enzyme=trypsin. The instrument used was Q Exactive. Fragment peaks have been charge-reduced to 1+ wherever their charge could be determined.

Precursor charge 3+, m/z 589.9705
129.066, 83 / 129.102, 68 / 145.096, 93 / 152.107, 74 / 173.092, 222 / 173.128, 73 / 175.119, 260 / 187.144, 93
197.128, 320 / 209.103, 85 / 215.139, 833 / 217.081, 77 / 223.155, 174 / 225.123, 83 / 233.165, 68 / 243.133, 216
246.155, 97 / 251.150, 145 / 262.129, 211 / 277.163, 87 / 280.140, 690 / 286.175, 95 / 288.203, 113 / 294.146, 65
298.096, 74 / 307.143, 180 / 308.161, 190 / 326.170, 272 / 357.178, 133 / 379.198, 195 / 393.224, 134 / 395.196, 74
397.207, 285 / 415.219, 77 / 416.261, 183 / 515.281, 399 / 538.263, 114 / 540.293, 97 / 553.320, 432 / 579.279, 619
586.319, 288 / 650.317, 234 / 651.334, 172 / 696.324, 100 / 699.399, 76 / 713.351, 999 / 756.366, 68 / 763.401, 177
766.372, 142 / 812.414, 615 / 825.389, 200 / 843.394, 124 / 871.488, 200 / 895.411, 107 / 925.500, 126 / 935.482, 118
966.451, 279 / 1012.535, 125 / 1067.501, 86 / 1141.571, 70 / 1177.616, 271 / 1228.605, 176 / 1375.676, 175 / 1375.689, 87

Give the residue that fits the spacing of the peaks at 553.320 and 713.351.
The two peaks differ by 160.031; this matches cysteine (C) with carbamidomethylation, residue mass 160.031.

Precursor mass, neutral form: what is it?
In daltons, 1766.890, from (m/z − 1.00728) × 3.

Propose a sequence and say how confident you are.
AAHIFSESLVC(cam)HQIR
How sure: 99%

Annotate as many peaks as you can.
713.351 → y5
280.140 → b3
812.414 → y6
553.320 → y4
175.119 → y1
262.129 → b3-H2O
825.389 → b8-H2O
416.261 → y3
1228.605 → y10
1375.676 → y11
393.224 → b4
357.178 → y5 2+
925.500 → y7
1012.535 → y8
843.394 → b8
288.203 → y2
696.324 → y5-NH3
540.293 → b5
277.163 → y4 2+
1141.571 → y9
756.366 → b7

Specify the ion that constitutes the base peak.
The peak at m/z 713.351 is the ion y5, which here means the last 5 residues (CHQIR), charge 1+.

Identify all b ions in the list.
b3, b4, b5, b7 and b8.

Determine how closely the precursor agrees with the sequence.
The calculated m/z comes out at 589.9702, for an error of +0.6 ppm.